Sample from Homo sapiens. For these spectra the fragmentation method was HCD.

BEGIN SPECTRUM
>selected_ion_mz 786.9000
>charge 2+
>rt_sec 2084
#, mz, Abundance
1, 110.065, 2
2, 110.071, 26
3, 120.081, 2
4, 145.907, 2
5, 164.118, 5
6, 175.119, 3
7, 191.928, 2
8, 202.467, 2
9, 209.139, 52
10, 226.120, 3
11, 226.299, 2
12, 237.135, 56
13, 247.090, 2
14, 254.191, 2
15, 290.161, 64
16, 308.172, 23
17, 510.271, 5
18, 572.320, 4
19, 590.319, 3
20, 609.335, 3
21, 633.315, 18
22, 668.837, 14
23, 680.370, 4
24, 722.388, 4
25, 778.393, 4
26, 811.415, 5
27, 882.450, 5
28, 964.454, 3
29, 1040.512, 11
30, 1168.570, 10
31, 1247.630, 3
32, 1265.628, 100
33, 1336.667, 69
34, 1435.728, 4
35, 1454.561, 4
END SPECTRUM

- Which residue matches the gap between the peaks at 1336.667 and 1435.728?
  Gap: 99.061 | Match: valine (V) | Residue mass: 99.068

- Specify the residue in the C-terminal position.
  It is arginine (R).

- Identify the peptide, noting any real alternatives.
  1. HVAPQGTAMAVSTFR | near certain

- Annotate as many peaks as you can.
  110.071 = immonium H; 120.081 = immonium F; 175.119 = y1; 209.139 = a2; 226.120 = internal PQ; 237.135 = b2; 290.161 = b3-H2O; 308.172 = b3; 510.271 = y4; 609.335 = y5; 633.315 = y12²⁺; 668.837 = y13²⁺; 680.370 = y6; 778.393 = p-NH3²⁺; 811.415 = y7; 882.450 = y8; 964.454 = b10; 1040.512 = y10; 1168.570 = y11; 1247.630 = y12-H2O; 1265.628 = y12; 1336.667 = y13; 1435.728 = y14

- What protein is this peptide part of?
  Complement component C8 gamma chain (C8G, P07360), residues 76 to 90.

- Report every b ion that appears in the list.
  b2, b3 and b10.